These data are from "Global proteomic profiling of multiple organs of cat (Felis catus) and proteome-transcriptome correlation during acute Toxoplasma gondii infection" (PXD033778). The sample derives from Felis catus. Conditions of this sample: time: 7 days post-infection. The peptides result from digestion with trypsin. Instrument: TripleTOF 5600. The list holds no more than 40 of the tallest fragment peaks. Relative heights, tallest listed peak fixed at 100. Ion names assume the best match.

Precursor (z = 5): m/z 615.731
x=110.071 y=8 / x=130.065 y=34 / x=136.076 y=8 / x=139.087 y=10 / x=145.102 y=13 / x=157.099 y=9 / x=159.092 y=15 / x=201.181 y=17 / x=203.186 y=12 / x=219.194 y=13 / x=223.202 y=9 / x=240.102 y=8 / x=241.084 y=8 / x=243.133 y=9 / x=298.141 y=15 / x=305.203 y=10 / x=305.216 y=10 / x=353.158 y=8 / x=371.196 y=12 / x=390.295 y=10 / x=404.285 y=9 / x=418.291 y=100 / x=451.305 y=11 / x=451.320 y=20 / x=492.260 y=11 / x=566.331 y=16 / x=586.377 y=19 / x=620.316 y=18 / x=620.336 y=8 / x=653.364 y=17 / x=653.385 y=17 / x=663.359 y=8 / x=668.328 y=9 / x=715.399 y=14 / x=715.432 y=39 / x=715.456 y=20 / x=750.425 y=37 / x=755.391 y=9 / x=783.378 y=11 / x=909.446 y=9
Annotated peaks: b1 (418.291); b4 (715.432); y4 (750.425); y1 (451.320); b3 (586.377); y8-H2O²⁺ (620.316); y3 (653.385); Imm-W (159.092); int(PAE) (298.141); a1 (390.295); int(EL) (243.133); int(PAELQE) (668.328); int(SHQ) (353.158); Imm-H (110.071); Imm-Y (136.076)
Sequence: [iTRAQ8plex]-LPAELQELPGLSHQYWSAPSDK[iTRAQ8plex]
Estimated confidence: 0.90
PTMs: an iTRAQ 8-plex tag on the N-terminus and an iTRAQ 8-plex tag on K22
Share of listed intensity explained: 52%
Bonds covered: 6 of 21
Protein match: DNA-(apurinic or apyrimidinic site) endonuclease (APEX1, A0ABI7XEN7)
Location: 218-239
Protein's organism: Felis catus
Measured neutral mass: 3073.619 Da
Residues whose order the peaks leave open: P2-A3, L5-A18, S20-D21